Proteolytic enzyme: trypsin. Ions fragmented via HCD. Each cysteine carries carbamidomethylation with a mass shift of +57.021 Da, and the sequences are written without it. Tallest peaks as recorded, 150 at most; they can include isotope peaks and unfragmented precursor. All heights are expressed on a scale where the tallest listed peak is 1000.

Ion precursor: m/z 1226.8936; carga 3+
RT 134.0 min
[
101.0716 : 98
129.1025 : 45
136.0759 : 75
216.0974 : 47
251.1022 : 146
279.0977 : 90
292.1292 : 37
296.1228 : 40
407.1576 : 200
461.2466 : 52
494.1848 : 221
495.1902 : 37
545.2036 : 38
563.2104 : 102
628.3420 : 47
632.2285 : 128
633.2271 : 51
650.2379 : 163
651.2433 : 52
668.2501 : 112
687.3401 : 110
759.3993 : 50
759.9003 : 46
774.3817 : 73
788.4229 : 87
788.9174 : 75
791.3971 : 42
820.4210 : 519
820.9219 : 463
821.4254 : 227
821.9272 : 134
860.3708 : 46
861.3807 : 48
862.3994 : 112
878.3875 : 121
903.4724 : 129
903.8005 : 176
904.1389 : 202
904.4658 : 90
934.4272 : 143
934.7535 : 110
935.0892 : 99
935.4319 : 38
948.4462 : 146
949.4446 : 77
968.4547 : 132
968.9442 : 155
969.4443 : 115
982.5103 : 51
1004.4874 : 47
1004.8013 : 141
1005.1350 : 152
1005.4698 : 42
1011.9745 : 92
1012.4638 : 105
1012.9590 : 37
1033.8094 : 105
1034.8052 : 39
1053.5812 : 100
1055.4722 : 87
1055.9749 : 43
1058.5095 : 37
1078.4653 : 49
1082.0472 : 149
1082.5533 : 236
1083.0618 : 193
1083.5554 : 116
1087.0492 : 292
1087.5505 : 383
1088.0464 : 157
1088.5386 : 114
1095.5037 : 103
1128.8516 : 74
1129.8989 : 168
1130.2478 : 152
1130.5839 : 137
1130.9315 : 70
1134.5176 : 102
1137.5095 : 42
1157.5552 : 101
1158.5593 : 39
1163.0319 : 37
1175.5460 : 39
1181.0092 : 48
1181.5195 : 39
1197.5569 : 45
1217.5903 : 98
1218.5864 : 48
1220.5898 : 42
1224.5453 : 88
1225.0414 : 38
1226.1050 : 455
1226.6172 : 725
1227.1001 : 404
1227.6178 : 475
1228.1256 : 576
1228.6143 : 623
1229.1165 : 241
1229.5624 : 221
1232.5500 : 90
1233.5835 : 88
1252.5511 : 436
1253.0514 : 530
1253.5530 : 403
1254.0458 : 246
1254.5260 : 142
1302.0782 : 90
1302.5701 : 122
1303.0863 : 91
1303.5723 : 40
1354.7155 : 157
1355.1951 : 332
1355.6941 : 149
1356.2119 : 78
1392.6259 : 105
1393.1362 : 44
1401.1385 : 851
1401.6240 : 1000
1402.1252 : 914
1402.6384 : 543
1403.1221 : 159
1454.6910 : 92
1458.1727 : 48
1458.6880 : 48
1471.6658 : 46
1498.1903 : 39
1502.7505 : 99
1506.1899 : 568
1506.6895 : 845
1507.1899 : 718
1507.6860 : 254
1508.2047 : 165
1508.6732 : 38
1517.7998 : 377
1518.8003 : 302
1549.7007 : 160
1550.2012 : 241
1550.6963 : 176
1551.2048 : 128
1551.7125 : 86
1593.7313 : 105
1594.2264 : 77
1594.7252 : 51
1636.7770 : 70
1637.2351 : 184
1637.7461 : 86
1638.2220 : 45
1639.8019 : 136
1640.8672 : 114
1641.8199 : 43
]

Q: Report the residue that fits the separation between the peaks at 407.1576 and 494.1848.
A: The separation is 87.0272, consistent with serine (S) at residue mass 87.0320.

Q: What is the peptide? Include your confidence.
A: N(deam)YQSSSPLPTVGSSYSSPDYSLQHFSSSPESQAR
How sure: very strong, 98%

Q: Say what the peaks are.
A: 1401.1385 is y26++, 1506.6895 is y28++ isotope, 1507.1899 is y28++ 2nd isotope, 1506.1899 is y28++, 1253.0514 is y23++ isotope, 1252.5511 is y23++, 1253.5530 is y23++ 2nd isotope, 1507.6860 is y28++ 3rd isotope, 1254.0458 is y23++ 3rd isotope, 1550.2012 is y29++ isotope, 494.1848 is b4, 407.1576 is b3, 1550.6963 is y29++ 2nd isotope, 650.2379 is b6-H2O, 1549.7007 is y29++, 251.1022 is a2, 948.4462 is y9, 968.4547 is y17++, 1551.2048 is y29++ 3rd isotope, 1302.5701 is y24++ isotope, 878.3875 is b8, 862.3994 is y15++, 668.2501 is b6, 687.3401 is y6, 1392.6259 is y26-NH3++, 1095.5037 is y10, 563.2104 is b5-H2O, 1157.5552 is b11-H2O, 101.0716 is imm Q, 1011.9745 is y18++, 279.0977 is b2, 1302.0782 is y24++, 1232.5500 is y11, 1055.4722 is y19++, 949.4446 is y9 isotope, 136.0759 is imm Y, 774.3817 is y7, 1636.7770 is y31++, 651.2433 is b6-H2O isotope, 461.2466 is y4, 1078.4653 is y10-NH3, 861.3807 is b8-H2O isotope, 216.0974 is int QS, 860.3708 is b8-H2O, 1393.1362 is y26-NH3++ isotope, 1055.9749 is y19++ isotope, 1158.5593 is b11-H2O isotope, 1175.5460 is b11, 292.1292 is int YQ, 495.1902 is b4 isotope

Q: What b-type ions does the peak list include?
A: b2, b3, b4, b6, b8 and b11.

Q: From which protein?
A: Tensin-1 (TNS1, Q9HBL0), residues 1234 to 1267.

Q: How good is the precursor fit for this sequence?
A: Error +5.3 ppm vs. calculated m/z 1226.8871.